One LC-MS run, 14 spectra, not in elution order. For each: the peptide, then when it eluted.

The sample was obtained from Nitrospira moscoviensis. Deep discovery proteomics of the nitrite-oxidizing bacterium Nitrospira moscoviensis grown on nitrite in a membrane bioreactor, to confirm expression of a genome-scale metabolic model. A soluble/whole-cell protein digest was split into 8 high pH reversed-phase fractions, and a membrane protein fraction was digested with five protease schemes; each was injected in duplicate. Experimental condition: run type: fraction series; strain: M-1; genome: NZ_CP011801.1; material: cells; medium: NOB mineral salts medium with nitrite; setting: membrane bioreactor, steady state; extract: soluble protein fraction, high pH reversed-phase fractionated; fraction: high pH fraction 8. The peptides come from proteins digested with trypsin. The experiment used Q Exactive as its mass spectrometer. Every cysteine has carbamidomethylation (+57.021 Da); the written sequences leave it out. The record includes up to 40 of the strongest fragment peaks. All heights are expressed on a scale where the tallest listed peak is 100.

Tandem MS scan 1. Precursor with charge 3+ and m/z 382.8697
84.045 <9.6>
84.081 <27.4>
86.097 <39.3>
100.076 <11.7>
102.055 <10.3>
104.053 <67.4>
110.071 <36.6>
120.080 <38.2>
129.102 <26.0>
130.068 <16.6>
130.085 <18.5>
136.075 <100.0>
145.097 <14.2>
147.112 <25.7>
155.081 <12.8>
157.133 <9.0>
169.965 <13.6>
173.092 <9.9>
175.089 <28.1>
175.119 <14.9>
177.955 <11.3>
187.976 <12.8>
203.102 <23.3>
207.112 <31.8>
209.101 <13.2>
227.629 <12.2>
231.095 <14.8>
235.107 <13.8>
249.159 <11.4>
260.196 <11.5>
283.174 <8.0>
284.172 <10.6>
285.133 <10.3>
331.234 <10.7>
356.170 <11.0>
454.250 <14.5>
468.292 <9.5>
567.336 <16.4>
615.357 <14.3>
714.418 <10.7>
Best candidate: MATEVFHALK
Assignment confidence: almost certain, 99%
Ion assignments: {"147.112": "y1", "260.196": "y2", "331.234": "y3", "468.292": "y4", "615.357": "y5", "714.418": "y6", "129.102": "y1-H2O", "130.085": "y1-NH3", "175.089": "a2", "356.170": "int(FHA)", "84.045": "E-H2O immonium", "84.081": "K-NH3 immonium", "86.097": "L/I immonium", "102.055": "E immonium", "104.053": "M immonium", "110.071": "H immonium", "120.080": "F immonium"}
Retention time: 37.3 min

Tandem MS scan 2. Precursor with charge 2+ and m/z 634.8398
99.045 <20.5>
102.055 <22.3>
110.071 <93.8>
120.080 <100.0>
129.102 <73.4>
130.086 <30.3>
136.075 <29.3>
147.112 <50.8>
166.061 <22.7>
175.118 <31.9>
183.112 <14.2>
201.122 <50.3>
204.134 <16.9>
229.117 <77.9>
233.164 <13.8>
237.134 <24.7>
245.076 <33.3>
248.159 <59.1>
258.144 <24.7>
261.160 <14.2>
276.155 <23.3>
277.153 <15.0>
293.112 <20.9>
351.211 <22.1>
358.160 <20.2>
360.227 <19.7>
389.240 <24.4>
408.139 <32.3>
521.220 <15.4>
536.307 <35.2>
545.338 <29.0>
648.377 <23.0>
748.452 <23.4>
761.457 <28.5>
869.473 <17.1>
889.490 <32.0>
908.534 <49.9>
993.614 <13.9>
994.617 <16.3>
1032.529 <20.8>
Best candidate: IDEYIVFLEK
Assignment confidence: almost certain, 99%
Ion assignments: {"147.112": "y1", "276.155": "y2", "389.240": "y3", "536.307": "y4", "748.452": "y6", "229.117": "b2", "358.160": "b3", "521.220": "b4", "129.102": "y1-H2O", "130.086": "y1-NH3", "258.144": "y2-H2O", "201.122": "a2", "360.227": "int(IVF)", "408.139": "int(DEY)", "102.055": "E immonium", "120.080": "F immonium", "136.075": "Y immonium"}
Retention time: 78.4 min

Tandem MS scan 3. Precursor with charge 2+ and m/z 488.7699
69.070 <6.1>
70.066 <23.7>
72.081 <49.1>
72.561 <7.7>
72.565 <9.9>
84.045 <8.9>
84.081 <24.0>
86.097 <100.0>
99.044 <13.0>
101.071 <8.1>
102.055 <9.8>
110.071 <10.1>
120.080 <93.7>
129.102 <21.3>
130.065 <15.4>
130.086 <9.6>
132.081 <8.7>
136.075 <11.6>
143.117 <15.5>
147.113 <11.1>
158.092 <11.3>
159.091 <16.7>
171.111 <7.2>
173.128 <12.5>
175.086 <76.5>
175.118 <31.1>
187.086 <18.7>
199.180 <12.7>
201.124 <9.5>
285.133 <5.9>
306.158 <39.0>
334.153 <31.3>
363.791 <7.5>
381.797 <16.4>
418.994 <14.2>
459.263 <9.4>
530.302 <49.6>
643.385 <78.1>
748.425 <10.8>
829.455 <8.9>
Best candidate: FWIAQGVR
Assignment confidence: almost certain, 99%
Ion assignments: {"175.118": "y1", "459.263": "y4", "530.302": "y5", "643.385": "y6", "829.455": "y7", "334.153": "b2", "158.092": "y1-NH3", "306.158": "a2", "72.081": "V immonium", "84.045": "Q-NH3 immonium", "86.097": "L/I immonium", "101.071": "Q immonium", "120.080": "F immonium", "159.091": "W immonium"}
Retention time: 51.8 min

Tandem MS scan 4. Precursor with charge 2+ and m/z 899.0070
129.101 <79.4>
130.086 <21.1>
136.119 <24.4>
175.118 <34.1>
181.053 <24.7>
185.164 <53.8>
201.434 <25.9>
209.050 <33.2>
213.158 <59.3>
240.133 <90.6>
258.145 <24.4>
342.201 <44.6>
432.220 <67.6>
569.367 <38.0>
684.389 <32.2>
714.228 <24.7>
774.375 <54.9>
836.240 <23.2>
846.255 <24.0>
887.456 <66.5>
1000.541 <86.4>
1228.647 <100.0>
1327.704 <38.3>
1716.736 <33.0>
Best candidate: VLEKVDILIINDGEAR
Assignment confidence: almost certain, 99%
Ion assignments: {"175.118": "y1", "432.220": "y4", "774.375": "y7", "887.456": "y8", "1000.541": "y9", "1228.647": "y11", "1327.704": "y12", "213.158": "b2", "342.201": "b3", "569.367": "b5", "684.389": "b6", "185.164": "a2", "240.133": "int(EK-H2O)", "258.145": "int(EK)"}
Retention time: 67.3 min

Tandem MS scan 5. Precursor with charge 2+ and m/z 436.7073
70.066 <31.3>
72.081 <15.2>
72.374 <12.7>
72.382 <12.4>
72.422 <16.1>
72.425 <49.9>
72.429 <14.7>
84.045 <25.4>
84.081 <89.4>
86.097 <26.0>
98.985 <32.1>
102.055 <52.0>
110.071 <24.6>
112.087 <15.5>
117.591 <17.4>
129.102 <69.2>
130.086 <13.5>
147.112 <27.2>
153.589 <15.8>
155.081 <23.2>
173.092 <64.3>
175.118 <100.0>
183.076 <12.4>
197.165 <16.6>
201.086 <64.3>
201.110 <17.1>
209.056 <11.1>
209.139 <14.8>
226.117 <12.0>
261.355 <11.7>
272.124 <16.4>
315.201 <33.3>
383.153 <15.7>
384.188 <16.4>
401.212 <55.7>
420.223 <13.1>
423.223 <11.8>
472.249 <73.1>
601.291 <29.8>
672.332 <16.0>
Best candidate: EAAEAPER
Assignment confidence: almost certain, 99%
Ion assignments: {"175.118": "y1", "401.212": "y3", "472.249": "y4", "601.291": "y5", "672.332": "y6", "201.086": "b2", "272.124": "b3", "384.188": "y3-NH3", "183.076": "b2-H2O", "383.153": "b4-H2O", "102.055": "a1", "173.092": "a2", "70.066": "P immonium", "84.045": "E-H2O immonium", "112.087": "R-NH3 immonium"}
Retention time: 4.8 min

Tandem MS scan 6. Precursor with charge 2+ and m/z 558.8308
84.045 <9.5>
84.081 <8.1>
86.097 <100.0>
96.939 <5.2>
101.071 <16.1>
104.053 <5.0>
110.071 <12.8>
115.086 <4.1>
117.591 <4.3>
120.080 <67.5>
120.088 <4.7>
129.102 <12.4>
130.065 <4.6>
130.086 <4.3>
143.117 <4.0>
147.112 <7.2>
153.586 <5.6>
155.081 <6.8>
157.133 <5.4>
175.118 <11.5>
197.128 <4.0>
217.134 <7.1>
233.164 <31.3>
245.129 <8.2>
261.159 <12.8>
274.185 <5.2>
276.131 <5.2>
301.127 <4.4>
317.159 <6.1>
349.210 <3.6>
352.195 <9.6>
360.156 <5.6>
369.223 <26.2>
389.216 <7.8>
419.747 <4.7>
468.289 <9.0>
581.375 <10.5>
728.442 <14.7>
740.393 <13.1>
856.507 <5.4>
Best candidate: FLQFLVPPR
Assignment confidence: almost certain, 99%
Ion assignments: {"175.118": "y1", "369.223": "y3", "468.289": "y4", "581.375": "y5", "728.442": "y6", "856.507": "y7", "261.159": "b2", "389.216": "b3", "352.195": "y3-NH3", "233.164": "a2", "197.128": "int(VP)", "276.131": "int(QF)", "84.045": "Q-NH3 immonium", "86.097": "L/I immonium", "101.071": "Q immonium", "120.080": "F immonium"}
Retention time: 75.0 min

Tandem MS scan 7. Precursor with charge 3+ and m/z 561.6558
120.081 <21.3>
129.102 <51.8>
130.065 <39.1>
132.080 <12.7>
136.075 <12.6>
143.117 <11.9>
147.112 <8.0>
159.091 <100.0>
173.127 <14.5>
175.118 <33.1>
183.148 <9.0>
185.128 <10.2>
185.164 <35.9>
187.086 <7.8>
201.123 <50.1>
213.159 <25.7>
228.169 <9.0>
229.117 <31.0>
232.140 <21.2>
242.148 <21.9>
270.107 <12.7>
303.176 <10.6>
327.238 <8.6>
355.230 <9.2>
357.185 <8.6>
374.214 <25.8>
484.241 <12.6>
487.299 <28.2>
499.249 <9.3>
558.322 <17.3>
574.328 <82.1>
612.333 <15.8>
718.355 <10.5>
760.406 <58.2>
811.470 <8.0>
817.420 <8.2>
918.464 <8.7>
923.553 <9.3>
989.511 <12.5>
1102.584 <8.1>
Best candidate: VLVKPGDTLWSLAQR
Assignment confidence: almost certain, 99%
Ion assignments: {"175.118": "y1", "303.176": "y2", "374.214": "y3", "487.299": "y4", "574.328": "y5", "760.406": "y6", "213.159": "b2", "923.553": "b9", "357.185": "y3-NH3", "185.164": "a2", "173.127": "int(SL-CO)", "185.128": "int(LA)", "201.123": "int(SL)", "228.169": "int(VK)", "270.107": "int(PGD)", "484.241": "int(PGDTL)", "159.091": "W immonium"}
Likely co-fragmented peptide: VELAGILATVCPADKK [z=3] - y1 147.112, b2 229.117, y5 558.322, y6 718.355, y7 817.420, y8 918.464, y9 989.511, y10 1102.584
Retention time: 69.8 min

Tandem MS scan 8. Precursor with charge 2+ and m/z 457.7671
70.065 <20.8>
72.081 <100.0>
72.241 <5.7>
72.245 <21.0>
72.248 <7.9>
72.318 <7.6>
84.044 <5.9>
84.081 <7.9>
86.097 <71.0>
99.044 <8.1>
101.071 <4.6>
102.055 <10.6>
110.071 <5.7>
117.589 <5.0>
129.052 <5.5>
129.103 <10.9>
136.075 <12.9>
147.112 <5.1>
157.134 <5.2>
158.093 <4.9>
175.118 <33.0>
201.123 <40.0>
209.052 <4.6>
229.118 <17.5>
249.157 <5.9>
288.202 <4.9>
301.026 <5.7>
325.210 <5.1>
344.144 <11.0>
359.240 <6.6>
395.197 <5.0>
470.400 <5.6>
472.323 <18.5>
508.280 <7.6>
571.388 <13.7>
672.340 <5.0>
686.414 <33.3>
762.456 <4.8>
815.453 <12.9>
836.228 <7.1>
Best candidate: VEDVLAIR
Assignment confidence: almost certain, 99%
Ion assignments: {"175.118": "y1", "288.202": "y2", "359.240": "y3", "472.323": "y4", "571.388": "y5", "686.414": "y6", "815.453": "y7", "229.118": "b2", "344.144": "b3", "158.093": "y1-NH3", "201.123": "a2", "72.081": "V immonium", "84.044": "E-H2O immonium", "86.097": "L/I immonium", "102.055": "E immonium"}
Retention time: 43.4 min

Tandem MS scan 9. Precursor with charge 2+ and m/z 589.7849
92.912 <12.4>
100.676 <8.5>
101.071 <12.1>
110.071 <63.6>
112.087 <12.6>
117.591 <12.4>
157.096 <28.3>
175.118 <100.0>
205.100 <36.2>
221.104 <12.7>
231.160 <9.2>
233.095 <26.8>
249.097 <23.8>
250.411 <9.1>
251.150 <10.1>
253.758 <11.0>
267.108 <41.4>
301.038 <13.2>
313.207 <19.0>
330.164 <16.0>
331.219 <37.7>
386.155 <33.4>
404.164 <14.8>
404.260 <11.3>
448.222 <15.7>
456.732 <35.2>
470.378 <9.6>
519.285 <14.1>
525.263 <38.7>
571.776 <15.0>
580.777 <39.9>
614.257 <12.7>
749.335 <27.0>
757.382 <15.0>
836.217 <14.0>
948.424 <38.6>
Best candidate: EHHLDTDRR
Assignment confidence: almost certain, 99%
Ion assignments: {"175.118": "y1", "331.219": "y2", "456.732": "y7 2+", "525.263": "y8 2+", "267.108": "b2", "404.164": "b3", "313.207": "y2-H2O", "448.222": "y7-NH3 2+", "249.097": "b2-H2O", "386.155": "b3-H2O", "580.777": "precursor-H2O 2+", "251.150": "int(HL)", "330.164": "int(LDT)", "110.071": "H immonium", "112.087": "R-NH3 immonium"}
Retention time: 3.6 min

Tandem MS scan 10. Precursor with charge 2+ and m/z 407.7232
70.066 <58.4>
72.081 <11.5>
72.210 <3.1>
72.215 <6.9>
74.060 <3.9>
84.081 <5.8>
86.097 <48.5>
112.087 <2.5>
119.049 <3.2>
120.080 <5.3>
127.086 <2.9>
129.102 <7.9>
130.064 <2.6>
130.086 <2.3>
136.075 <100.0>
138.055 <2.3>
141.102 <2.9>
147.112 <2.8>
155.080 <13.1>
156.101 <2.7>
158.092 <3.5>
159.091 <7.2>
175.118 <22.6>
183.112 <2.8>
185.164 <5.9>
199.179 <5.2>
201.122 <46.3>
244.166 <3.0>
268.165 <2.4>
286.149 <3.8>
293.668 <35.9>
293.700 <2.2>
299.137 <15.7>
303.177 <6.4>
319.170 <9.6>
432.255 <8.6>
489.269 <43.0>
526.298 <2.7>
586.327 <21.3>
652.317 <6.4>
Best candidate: DIPGIGSR
Assignment confidence: almost certain, 99%
Ion assignments: {"175.118": "y1", "319.170": "y3", "432.255": "y4", "586.327": "y6", "293.668": "y6 2+", "158.092": "y1-NH3", "201.122": "a2", "127.086": "int(PG-CO)", "155.080": "int(PG)", "268.165": "int(IPG)", "70.066": "P immonium", "86.097": "L/I immonium", "112.087": "R-NH3 immonium"}
Retention time: 33.0 min

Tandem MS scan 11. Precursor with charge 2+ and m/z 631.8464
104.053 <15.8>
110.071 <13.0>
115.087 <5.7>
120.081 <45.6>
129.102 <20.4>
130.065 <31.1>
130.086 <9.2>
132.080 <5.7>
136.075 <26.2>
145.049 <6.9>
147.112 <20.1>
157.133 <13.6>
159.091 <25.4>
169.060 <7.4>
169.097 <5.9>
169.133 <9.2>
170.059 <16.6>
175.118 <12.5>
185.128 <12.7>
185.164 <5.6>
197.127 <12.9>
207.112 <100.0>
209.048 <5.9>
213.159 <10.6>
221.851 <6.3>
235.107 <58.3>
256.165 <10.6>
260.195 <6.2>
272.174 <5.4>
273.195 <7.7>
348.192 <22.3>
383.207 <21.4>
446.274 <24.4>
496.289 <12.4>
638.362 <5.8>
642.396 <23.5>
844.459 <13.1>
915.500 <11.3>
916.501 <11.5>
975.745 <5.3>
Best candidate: SFLAAMPVWLK
Assignment confidence: highly likely, 90%
Ion assignments: {"147.112": "y1", "260.195": "y2", "446.274": "y3", "642.396": "y5", "844.459": "y7", "915.500": "y8", "235.107": "b2", "348.192": "b3", "129.102": "y1-H2O", "130.086": "y1-NH3", "207.112": "a2", "157.133": "int(LA-CO)", "169.133": "int(PV-CO)", "185.128": "int(LA)", "197.127": "int(PV)", "256.165": "int(LAA)", "383.207": "int(PVW)", "496.289": "int(PVWL)", "104.053": "M immonium", "120.081": "F immonium", "159.091": "W immonium", "916.501": "y8 iso1"}
Retention time: 92.6 min

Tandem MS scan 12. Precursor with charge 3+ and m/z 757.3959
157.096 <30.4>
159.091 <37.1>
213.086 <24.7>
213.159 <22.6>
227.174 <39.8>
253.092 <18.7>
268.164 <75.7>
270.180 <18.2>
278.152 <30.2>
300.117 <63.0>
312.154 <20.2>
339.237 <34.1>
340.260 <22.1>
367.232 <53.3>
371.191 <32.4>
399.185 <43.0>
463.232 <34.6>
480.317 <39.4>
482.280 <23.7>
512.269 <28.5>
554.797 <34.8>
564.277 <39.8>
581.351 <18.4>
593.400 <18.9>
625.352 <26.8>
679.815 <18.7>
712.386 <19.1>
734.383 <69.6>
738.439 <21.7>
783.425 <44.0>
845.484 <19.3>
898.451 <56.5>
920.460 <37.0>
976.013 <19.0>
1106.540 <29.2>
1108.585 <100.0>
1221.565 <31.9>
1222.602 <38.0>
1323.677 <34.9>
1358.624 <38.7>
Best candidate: GVYPGLVLLHDWWGLTGQMK
Assignment confidence: almost certain, 99%
Ion assignments: {"278.152": "y2", "463.232": "y4", "564.277": "y5", "734.383": "y7", "920.460": "y8", "1106.540": "y9", "1221.565": "y10", "1358.624": "y11", "679.815": "y11 2+", "976.013": "y17 2+", "157.096": "b2", "268.164": "int(PGL)", "270.180": "int(GLV)", "367.232": "int(PGLV)", "480.317": "int(PGLVL)", "593.400": "int(PGLVLL)", "159.091": "W immonium"}
Retention time: 103.5 min

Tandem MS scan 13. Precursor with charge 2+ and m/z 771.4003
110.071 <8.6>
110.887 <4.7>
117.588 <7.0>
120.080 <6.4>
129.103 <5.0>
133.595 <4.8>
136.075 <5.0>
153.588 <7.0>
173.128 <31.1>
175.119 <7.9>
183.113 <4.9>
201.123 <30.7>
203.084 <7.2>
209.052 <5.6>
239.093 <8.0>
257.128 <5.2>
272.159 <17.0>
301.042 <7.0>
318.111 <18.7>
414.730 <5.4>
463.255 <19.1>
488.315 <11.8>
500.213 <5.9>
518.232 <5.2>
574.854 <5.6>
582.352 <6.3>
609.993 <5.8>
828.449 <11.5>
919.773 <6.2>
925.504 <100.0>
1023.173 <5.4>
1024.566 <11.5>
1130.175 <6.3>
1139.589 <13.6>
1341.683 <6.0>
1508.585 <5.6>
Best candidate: TVAMDVPPQDVITR
Assignment confidence: almost certain, 99%
Ion assignments: {"175.119": "y1", "488.315": "y4", "828.449": "y7", "414.730": "y7 2+", "925.504": "y8", "463.255": "y8 2+", "1024.566": "y9", "1139.589": "y10", "1341.683": "y12", "201.123": "b2", "272.159": "b3", "518.232": "b5", "183.113": "b2-H2O", "500.213": "b5-H2O", "173.128": "a2", "203.084": "int(AM)", "318.111": "int(AMD)"}
Retention time: 57.3 min

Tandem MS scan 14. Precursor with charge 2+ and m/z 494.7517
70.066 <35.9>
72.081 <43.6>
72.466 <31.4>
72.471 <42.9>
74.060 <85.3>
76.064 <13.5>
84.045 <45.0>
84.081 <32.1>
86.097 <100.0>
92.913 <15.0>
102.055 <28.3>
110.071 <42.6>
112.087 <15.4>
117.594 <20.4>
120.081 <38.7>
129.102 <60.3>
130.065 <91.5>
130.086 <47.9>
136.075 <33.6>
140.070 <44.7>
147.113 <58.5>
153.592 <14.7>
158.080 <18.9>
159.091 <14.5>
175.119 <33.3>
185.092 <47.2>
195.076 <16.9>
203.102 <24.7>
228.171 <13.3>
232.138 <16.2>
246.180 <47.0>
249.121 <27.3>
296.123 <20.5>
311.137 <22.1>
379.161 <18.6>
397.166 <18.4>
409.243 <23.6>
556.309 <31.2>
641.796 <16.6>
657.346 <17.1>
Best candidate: ETTTFYVK
Assignment confidence: almost certain, 98%
Ion assignments: {"147.113": "y1", "246.180": "y2", "409.243": "y3", "556.309": "y4", "129.102": "y1-H2O", "130.086": "y1-NH3", "228.171": "y2-H2O", "102.055": "a1", "203.102": "a2", "72.081": "V immonium", "74.060": "T immonium", "84.045": "E-H2O immonium", "84.081": "K-NH3 immonium", "120.081": "F immonium", "136.075": "Y immonium"}
Retention time: 29.2 min